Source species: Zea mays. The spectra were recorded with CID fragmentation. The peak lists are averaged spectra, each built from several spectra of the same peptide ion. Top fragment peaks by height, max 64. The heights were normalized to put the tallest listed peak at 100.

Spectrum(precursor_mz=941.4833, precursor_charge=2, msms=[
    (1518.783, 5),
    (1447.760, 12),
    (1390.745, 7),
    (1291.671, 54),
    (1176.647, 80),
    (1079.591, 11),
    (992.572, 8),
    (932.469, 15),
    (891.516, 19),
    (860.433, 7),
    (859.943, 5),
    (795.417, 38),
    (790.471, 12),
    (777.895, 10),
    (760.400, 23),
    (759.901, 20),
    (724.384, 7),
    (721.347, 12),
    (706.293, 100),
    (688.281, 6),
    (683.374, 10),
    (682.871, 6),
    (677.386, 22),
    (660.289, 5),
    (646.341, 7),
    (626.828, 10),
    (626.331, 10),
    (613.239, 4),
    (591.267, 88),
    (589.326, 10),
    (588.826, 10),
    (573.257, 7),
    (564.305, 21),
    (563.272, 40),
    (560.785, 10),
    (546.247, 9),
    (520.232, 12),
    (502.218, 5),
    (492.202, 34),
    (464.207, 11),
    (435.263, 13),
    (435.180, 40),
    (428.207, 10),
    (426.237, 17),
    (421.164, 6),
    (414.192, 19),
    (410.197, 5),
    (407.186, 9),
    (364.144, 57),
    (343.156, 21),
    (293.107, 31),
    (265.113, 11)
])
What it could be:
  YEAAGVDPSTTLLEFLR [99%]
Mods: none | Formula: C85H132N20O28 | Theoretical neutral mass: 1880.9520 Da | Explained intensity: 84% | Cleavages seen: 14 of 16 | Protein match: Indole-3-acetaldehyde oxidase (AO2, O23888) | Position in protein: 18-34 | Taxon: Zea mays | Stretches of unproven order: F15-R17
Fragment matches: 265.113 [a2]; 293.107 [b2]; 343.156 [internal-AGVD]; 364.144 [b3]; 407.186 [a4]; 435.180 [b4]; 435.263 [y3]; 464.207 [a5]; 492.202 [b5]; 563.272 [a6]; 564.305 [y4]; 573.257 [b6-H2O]; 588.826 [y10++]; 589.326 [y10++ 13C]; 591.267 [b6]; 646.341 [y11++]; 677.386 [y5]; 688.281 [b7-H2O]; 706.293 [b7]; 724.384 [y13++]; 759.901 [y14++]; 760.400 [y14++ 13C]; 790.471 [y6]; 795.417 [y15++]; 859.943 [y16++]; 860.433 [y16++ 13C]; 891.516 [y7]; 932.469 [prec-H2O++]; 992.572 [y8]; 1079.591 [y9]; 1176.647 [y10]; 1291.671 [y11]; 1390.745 [y12]; 1447.760 [y13]; 1518.783 [y14]